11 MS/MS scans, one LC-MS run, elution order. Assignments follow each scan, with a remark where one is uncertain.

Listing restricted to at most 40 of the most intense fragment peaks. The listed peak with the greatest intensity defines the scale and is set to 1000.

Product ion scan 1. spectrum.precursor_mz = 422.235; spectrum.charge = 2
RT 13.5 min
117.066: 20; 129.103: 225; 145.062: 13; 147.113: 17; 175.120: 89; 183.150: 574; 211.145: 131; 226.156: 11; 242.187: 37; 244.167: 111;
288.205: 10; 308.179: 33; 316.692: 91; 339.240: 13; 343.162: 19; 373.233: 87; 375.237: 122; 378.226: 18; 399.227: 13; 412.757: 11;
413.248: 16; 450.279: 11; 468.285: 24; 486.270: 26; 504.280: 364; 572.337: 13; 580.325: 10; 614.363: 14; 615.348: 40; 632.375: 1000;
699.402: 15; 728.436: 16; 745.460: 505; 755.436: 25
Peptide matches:
- GSDNLIPK (confidence 90%)
Modifications: none | Chemical formula: C36H62N10O13
Assignments: 129.103 (y1-H2O); 244.167 (y2); 117.066 (a2); 147.113 (y1); 699.402 (y6); 145.062 (b2); 339.240 (y3-H2O); 226.156 (y2-H2O)

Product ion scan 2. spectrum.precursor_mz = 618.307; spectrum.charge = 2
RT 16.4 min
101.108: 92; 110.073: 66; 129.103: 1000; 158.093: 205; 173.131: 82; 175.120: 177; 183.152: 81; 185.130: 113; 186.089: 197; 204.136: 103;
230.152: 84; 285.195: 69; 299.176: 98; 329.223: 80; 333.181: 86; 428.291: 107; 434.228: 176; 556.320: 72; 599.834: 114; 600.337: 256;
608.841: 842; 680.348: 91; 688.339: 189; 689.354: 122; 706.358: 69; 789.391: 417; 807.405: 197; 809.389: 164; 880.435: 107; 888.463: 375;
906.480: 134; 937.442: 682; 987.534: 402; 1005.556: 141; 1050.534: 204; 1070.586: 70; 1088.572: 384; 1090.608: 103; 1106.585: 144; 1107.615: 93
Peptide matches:
- NALGAENVYER (confidence 99%)
Modifications: none | Chemical formula: C52H82N16O19
Assignments: 937.442 (y8); 158.093 (a2); 1050.534 (y9); 186.089 (b2); 175.120 (y1); 809.389 (y6); 880.435 (y7); 299.176 (b3); 680.348 (y5)

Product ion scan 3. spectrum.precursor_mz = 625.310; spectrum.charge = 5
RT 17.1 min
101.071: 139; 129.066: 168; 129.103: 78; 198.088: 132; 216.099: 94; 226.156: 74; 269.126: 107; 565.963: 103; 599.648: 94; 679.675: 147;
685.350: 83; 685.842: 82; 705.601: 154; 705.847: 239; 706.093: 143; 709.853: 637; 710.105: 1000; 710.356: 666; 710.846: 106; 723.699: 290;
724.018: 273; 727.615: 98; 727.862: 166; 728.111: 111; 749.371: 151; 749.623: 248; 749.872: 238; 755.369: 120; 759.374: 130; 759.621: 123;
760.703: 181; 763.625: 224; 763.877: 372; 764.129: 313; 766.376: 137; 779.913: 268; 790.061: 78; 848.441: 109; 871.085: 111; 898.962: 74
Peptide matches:
- AGSAPKDQAQDQETHGGATSSAAEHFLRVR (confidence 90%)
Modifications: none | Chemical formula: C129H204N44O47
Assignments: 779.913 (y15++); 129.066 (b2); 101.071 (a2); 766.376 (y21+++); 198.088 (b3-H2O); 755.369 (b8); 871.085 (y24+++); 848.441 (y16++); 269.126 (b4-H2O); 565.963 (y16+++); 599.648 (y17+++); 216.099 (b3); 685.350 (y19+++); 790.061 (y22+++); 898.962 (y17++)

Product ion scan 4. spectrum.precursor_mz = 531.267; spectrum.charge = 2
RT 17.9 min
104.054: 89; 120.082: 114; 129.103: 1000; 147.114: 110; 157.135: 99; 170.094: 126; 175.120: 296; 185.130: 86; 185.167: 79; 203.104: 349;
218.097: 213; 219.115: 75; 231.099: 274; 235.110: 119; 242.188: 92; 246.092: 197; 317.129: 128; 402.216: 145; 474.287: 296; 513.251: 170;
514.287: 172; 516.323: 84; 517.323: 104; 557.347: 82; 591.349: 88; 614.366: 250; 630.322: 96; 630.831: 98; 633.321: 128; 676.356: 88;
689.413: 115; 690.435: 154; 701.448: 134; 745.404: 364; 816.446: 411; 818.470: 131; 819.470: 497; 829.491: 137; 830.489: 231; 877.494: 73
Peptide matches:
- NMAMGPALTR (confidence 99%)
Modifications: none | Chemical formula: C43H76N14O13S2
Assignments: 816.446 (y8); 745.404 (y7); 175.120 (y1); 614.366 (y6); 218.097 (a2); 246.092 (b2); 317.129 (b3); 104.054 (imm(M)); 557.347 (y5)

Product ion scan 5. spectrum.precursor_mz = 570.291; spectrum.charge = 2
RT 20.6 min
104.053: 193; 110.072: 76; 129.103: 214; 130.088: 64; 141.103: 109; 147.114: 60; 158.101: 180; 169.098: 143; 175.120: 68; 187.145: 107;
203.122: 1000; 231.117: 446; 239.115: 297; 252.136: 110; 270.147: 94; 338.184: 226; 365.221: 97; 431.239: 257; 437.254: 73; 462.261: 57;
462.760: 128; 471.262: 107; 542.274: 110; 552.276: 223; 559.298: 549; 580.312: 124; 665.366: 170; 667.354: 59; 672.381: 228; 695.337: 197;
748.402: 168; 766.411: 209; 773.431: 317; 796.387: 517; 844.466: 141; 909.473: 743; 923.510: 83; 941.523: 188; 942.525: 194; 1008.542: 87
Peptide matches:
- MVITDSQAFK (confidence 90%)
Modifications: none | Chemical formula: C50H82N12O16S
Assignments: 203.122 (a2); 909.473 (y8); 796.387 (y7); 231.117 (b2); 129.103 (y1-H2O); 695.337 (y6); 104.053 (imm(M)); 580.312 (y5); 365.221 (y3); 1008.542 (y9); 130.088 (y1-NH3); 147.114 (y1)
Another precursor seems to contribute: THVVDLTPATIQANAR, charge 3, m/z 569.65; its peaks: 175.120 (y1); 239.115 (b2); 338.184 (b3); 431.239 (y4); 437.254 (b4); 559.298 (y5); 665.366 (b6); 672.381 (y6); 766.411 (b7); 773.431 (y7); 844.466 (y8); 941.523 (y9)

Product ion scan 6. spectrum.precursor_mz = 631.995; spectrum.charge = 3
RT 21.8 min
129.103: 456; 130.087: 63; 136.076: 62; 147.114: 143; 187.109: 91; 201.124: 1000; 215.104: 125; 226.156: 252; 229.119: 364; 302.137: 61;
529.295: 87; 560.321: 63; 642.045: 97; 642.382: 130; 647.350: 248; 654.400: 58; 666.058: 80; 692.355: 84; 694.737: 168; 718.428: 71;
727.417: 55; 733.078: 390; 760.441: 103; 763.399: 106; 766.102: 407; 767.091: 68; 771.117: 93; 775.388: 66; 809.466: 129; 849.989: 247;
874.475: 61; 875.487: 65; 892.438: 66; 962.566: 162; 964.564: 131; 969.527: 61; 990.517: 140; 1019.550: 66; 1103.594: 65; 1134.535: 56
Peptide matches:
- RMIQYAEQNLSSGQRI (confidence 90%)
Modifications: none | Chemical formula: C79H132N26O26S
Assignments: 647.350 (y6); 763.399 (b6); 760.441 (y7); 529.295 (b4); 692.355 (b5); 892.438 (b7); 560.321 (y5); 136.076 (imm(Y)); 874.475 (y8); 1134.535 (b9)

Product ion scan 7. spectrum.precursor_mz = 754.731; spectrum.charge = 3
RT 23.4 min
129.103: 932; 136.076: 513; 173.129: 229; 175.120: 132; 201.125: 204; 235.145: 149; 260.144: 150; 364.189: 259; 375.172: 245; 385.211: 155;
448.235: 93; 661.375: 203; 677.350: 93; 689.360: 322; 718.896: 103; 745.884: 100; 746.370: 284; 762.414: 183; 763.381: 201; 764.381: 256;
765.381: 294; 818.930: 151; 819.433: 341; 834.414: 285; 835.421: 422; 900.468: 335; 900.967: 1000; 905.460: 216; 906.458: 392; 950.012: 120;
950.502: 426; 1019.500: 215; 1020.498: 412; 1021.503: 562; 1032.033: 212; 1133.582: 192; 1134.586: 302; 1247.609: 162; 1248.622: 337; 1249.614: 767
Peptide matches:
- SLYVYNSNPAAVVPDQNRVR (confidence 90%)
Modifications: none | Chemical formula: C99H156N30O31
Assignments: 136.076 (imm(Y)); 900.468 (y16++); 364.189 (b3); 173.129 (a2); 201.125 (b2); 661.375 (y12++); 385.211 (y6-H2O++); 818.930 (y15++); 175.120 (y1)
Another precursor seems to contribute: MKDLNAASVEAAMR, charge 2, m/z 753.88; its peaks: 260.144 (b2); 375.172 (b3); 448.235 (y4); 763.381 (y7); 834.414 (y8); 905.460 (y9); 1019.500 (y10); 1247.609 (y12)

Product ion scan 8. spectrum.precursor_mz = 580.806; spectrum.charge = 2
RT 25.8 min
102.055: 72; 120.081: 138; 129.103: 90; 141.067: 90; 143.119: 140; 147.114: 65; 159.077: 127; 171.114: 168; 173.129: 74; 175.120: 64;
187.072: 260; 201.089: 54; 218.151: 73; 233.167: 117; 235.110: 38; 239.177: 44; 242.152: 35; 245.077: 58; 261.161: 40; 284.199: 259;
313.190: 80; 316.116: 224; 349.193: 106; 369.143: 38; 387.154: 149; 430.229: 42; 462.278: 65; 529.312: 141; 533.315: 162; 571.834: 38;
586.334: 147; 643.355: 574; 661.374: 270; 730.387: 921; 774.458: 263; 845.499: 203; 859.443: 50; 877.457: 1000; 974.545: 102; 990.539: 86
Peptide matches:
- ADEAIQALMAK (confidence 99%)
Modifications: none | Chemical formula: C49H85N13O17S
Assignments: 661.374 (y6); 774.458 (y7); 187.072 (b2); 316.116 (b3); 845.499 (y8); 533.315 (y5); 387.154 (b4); 159.077 (a2); 349.193 (y3); 974.545 (y9); 129.103 (y1-H2O); 313.190 (int AIQ); 218.151 (y2); 102.055 (imm(E)); 147.114 (y1); 462.278 (y4); 369.143 (b4-H2O)
Another precursor seems to contribute: GLIFSGGPASVR, charge 2, m/z 580.83; its peaks: 171.114 (b2); 175.120 (y1); 284.199 (b3); 529.312 (y5); 586.334 (y6); 643.355 (y7); 730.387 (y8); 877.457 (y9); 990.539 (y10)

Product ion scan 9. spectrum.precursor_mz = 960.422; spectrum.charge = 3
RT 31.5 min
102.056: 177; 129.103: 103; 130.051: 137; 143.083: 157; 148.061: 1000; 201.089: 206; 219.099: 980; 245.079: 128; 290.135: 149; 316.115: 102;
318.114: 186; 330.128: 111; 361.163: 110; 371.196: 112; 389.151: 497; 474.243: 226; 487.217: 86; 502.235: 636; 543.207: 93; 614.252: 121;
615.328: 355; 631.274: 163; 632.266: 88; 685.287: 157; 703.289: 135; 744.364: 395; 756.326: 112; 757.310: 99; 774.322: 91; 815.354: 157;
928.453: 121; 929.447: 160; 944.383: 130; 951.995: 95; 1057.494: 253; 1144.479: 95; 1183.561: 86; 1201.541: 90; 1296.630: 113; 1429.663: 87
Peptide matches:
- MADAILEGQQGSLDEAEEASENTEAAAE (confidence 90%)
Modifications: none | Chemical formula: C115H183N31O53S
Assignments: 148.061 (y1); 219.099 (y2); 502.235 (b5); 389.151 (b4); 744.364 (b7); 1057.494 (b10); 474.243 (a5); 201.089 (y2-H2O); 318.114 (b3); 102.056 (imm(E)); 929.447 (b9); 143.083 (int AA); 290.135 (y3); 130.051 (y1-H2O); 245.079 (int DE); 1296.630 (b13-H2O); 371.196 (int ADAI); 316.115 (int DEA); 1429.663 (b14)

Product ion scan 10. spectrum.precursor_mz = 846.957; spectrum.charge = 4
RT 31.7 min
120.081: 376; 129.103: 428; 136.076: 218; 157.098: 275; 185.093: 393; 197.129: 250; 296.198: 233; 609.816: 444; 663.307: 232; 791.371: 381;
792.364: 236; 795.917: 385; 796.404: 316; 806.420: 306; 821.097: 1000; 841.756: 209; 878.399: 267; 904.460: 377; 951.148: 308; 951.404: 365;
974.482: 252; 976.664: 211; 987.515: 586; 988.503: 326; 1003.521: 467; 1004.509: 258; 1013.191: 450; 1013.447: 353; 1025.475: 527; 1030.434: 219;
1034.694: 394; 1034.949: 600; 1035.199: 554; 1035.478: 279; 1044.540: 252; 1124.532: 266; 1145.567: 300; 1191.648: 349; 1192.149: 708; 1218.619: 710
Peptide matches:
- EGKFAEEIVPVVIPQKKGDPVVFSQDEFPR (confidence 60%)
- other (confidence 40%)
Assignments: 1192.149 (y21++ isotope); 987.515 (y17++); 1025.475 (y8); 1003.521 (b9); 791.371 (b7); 120.081 (imm(F)); 1191.648 (y21++); 878.399 (y7); 1124.532 (y9); 296.198 (int VPV); 663.307 (y5)

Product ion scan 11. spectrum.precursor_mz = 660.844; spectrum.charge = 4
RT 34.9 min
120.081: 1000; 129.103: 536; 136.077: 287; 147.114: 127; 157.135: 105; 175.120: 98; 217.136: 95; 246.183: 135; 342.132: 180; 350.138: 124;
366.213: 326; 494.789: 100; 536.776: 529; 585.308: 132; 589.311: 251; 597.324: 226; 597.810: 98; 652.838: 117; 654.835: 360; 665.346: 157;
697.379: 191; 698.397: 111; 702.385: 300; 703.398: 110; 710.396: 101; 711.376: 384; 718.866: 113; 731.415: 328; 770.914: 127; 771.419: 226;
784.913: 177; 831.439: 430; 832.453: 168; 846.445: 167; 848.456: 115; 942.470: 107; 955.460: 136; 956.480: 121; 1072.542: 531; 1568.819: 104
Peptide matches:
- TRSPFLEKYADLFPEDPMKEVK (confidence 99%)
Modifications: none | Chemical formula: C121H186N28O36S
Assignments: 120.081 (imm(F)); 129.103 (y1-H2O); 1072.542 (y9); 536.776 (y9++); 831.439 (b7); 711.376 (b12++); 654.835 (b11++); 731.415 (y6); 366.213 (y6++); 136.077 (imm(Y)); 589.311 (b5); 597.324 (b10++); 342.132 (int PED); 784.913 (b13++); 846.445 (y7); 246.183 (y2); 585.308 (int PMKEV); 147.114 (y1); 350.138 (int YAD); 1568.819 (b13)

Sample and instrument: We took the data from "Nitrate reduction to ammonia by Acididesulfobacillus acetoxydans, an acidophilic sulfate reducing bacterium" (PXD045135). This one is from Acididesulfobacillus acetoxydans. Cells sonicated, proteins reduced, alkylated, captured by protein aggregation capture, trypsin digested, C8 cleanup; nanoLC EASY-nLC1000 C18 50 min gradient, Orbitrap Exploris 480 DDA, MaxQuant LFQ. Enzyme: trypsin. Instrument used: Orbitrap Exploris 480. Fragmentation used: HCD.